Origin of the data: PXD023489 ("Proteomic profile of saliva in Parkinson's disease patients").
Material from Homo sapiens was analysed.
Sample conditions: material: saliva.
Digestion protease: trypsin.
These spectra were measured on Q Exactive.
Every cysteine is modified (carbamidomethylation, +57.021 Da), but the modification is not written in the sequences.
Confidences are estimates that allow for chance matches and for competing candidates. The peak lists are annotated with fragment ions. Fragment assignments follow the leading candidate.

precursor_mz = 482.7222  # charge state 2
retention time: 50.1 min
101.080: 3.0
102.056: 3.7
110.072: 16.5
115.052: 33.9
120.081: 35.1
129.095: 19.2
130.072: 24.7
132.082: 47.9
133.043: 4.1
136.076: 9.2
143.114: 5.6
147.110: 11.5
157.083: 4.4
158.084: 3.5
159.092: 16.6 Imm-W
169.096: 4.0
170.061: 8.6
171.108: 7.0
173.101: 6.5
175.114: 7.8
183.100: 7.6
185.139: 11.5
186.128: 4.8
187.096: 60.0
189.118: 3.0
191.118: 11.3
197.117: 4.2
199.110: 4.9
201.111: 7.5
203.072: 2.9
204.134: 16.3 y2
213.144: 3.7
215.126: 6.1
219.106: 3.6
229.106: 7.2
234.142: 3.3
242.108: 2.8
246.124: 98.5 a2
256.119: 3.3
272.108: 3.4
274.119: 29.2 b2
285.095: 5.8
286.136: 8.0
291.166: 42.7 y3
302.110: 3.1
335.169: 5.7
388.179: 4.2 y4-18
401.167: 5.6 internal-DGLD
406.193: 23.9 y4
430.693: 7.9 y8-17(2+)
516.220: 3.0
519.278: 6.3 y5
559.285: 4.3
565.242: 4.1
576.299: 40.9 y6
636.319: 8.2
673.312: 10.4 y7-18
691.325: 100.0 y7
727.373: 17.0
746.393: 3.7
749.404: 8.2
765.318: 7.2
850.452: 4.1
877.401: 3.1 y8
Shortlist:
* SWDGLDSGK (prob. 0.99)
Modified residues: none | Formula: C41H61N11O16 | Precursor mass error: +0.1 ppm | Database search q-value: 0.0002 | Organism: Homo sapiens | Termini: one end was not made by the enzyme | Stretches of unproven order: G8-K9